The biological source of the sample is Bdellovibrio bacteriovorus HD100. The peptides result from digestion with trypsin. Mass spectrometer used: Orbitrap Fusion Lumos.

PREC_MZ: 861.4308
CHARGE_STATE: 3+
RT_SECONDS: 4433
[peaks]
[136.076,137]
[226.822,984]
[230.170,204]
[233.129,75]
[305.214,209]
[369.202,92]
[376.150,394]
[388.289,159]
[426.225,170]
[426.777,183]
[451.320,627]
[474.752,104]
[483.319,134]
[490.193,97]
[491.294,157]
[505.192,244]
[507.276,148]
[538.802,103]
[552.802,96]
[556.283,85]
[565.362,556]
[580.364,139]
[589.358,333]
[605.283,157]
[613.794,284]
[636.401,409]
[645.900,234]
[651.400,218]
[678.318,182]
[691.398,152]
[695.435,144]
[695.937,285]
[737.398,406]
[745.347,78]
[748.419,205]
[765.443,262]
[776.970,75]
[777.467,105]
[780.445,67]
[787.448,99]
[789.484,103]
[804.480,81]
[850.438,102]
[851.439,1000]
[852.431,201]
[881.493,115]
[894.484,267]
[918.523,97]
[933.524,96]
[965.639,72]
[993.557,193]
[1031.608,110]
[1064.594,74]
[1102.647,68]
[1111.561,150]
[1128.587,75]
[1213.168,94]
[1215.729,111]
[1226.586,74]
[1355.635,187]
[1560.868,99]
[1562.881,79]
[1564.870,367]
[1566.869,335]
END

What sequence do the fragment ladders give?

The 3+ precursor at m/z 861.4308 corresponds to a neutral mass of 2581.271 Da.

Start at 19.018 (water plus a proton) and follow the y series from the C-terminus:
y1 451.320: +432.302 = K(+304.21)
y2 565.362: +114.042 = N
y3 636.401: +71.039 = A
y4 765.443: +129.042 = E
y5 894.484: +129.041 = E
y6 993.557: +99.073 = V
y7 1064.594: +71.037 = A
What remains between the final y ion and the whole peptide (MH+)? 1517.68 = unidentified residues

b series read N-terminus first; origin at a proton (1.007):
b1 491.294: +490.287 = W with the terminal +304.21
b3 737.398: +246.104 = a gap (could be M(+15.99) + V, in either order)
b4 851.439: +114.041 = N
b6 1111.561: +260.122 = a gap (could be L/I + M(+15.99), or P + Y, in either order)
b7 1226.586: +115.025 = D
b8 1355.635: +129.049 = E

Joining the ladders at b 1355.635 and y 1064.594: 163.06 = Y

So far the sequence reads (tmtpro)-W(246.104 Da)N(260.122 Da)DEYAVEEANK(tmtpro), with masses in place of the unread parts.

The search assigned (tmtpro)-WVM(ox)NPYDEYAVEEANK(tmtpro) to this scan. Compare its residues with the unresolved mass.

Gap 246.104 -> VM(ox) (246.104)
Gap 260.122 -> PY (260.116)
The peptide's calculated mass is 2581.266 Da.

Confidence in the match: confident, 99%
Peak annotations:
136.076: immonium Y
305.214: intact tag
376.150: internal PYD
451.320: y1
490.193: internal NPYD
491.294: b1
505.192: internal PYDE
565.362: y2
636.401: y3
737.398: b3
748.419: y4-NH3
765.443: y4
787.448: b4-CH4SO
851.439: b4
894.484: y5
993.557: y6
1064.594: y7
1111.561: b6
1226.586: b7
1355.635: b8